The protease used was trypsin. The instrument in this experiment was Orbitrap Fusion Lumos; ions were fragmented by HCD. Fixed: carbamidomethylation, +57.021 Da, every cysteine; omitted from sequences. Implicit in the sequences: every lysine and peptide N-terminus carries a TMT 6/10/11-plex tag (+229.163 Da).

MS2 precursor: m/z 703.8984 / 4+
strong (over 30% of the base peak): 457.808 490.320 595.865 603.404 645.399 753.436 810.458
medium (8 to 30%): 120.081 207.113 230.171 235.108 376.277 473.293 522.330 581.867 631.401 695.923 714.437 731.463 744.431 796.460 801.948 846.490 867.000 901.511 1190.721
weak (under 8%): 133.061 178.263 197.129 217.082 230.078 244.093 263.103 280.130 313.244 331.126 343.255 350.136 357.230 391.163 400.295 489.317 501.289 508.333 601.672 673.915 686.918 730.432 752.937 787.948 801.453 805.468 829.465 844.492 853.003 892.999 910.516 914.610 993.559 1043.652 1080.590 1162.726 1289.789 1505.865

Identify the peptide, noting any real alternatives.
IKVDEFVTDNLSFDQINK
Confidence in the match: 99%

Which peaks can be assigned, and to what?
- 120.08: immonium F
- 207.11: SF-CO internal
- 217.08: TD internal
- 230.08: DN internal
- 230.17: cleaved tag
- 235.11: SF internal
- 244.09: DQ internal
- 263.10: FD internal
- 331.13: TDN internal
- 343.26: b1
- 350.14: SFD internal
- 376.28: y1
- 391.16: FDQ internal
- 400.30: b3++
- 457.81: b4++
- 473.29: y2-NH3
- 490.32: y2
- 522.33: b5++
- 595.87: b6++
- 603.40: y3
- 645.40: b7++
- 686.92: b8-H2O++
- 695.92: b8++
- 714.44: y4-NH3
- 731.46: y4
- 744.43: b9-H2O++
- 753.44: b9++
- 801.45: b10-H2O++
- 801.95: b10-NH3++
- 810.46: b10++
- 829.47: y5-NH3
- 846.49: y5
- 867.00: b11++
- 901.51: b12-H2O++
- 910.52: b12++
- 914.61: b4
- 993.56: y6
- 1043.65: b5
- 1080.59: y7
- 1162.73: a6
- 1190.72: b6
- 1289.79: b7
- 1505.87: b9

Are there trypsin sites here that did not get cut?
1 missed: after K2.